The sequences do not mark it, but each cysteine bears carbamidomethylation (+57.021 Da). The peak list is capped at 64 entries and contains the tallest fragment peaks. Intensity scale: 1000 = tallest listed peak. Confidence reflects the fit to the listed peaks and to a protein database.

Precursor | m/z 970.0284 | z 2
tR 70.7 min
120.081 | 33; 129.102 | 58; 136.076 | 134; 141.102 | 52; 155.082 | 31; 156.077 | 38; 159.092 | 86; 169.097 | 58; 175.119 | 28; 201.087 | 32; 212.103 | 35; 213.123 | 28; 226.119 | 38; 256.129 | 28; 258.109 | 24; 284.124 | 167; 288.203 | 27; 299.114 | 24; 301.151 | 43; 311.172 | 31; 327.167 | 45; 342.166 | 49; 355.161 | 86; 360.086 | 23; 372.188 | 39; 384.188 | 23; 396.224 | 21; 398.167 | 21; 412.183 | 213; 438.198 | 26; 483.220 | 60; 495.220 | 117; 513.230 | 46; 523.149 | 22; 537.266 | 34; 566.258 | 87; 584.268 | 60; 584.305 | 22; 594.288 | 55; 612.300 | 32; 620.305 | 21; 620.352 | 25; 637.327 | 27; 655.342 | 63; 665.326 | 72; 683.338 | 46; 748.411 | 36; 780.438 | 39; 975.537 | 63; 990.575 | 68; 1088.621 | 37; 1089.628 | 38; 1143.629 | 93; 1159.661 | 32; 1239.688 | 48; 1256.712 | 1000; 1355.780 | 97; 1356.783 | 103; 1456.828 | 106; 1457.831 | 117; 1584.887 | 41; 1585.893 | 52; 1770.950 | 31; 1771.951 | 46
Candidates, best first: {"APGEQTVPALNLQNAFRI": "near certain"}
Elemental formula: C86H139N25O26
Theoretical neutral mass: 1938.0323 Da
Bonds covered: 12 of 17
Species: Homo sapiens
Precursor neutral mass: 1938.042 Da
Residues whose order the peaks leave open: A1-P2, N11-L12, N14-F16, R17-I18
Interpreted peaks: 120.081 imm(F), 141.102 a(2), 155.082 int. PG, 169.097 b(2), 226.119 b(3), 258.109 int. EQ, 284.124 int. PGE, 288.203 y(2), 327.167 a(4), 355.161 b(4), 396.224 int. PALN, 412.183 int. PGEQ, 483.220 b(5), 513.230 int. PGEQT, 566.258 b(6)-H2O, 584.268 b(6), 612.300 int. PGEQTV, 620.352 y(5), 655.342 a(7), 665.326 b(7)-H2O, 683.338 b(7), 748.411 y(6), 975.537 y(8), 1088.621 y(9), 1089.628 y(9) isotope, 1159.661 y(10), 1239.688 y(11)-NH3, 1256.712 y(11), 1355.780 y(12), 1356.783 y(12) isotope, 1456.828 y(13), 1457.831 y(13) isotope, 1584.887 y(14), 1585.893 y(14) isotope, 1770.950 y(16), 1771.951 y(16) isotope

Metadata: The biological material was derived from Homo sapiens. Experimental condition: clinical group: histologically normal; time: adult; material: natural killer cells; extract: basic reversed-phase peptide fractionation; method: basic reversed-phase fractionation, LTQ Orbitrap Elite; fraction: 26. Ion dissociation was performed by HCD.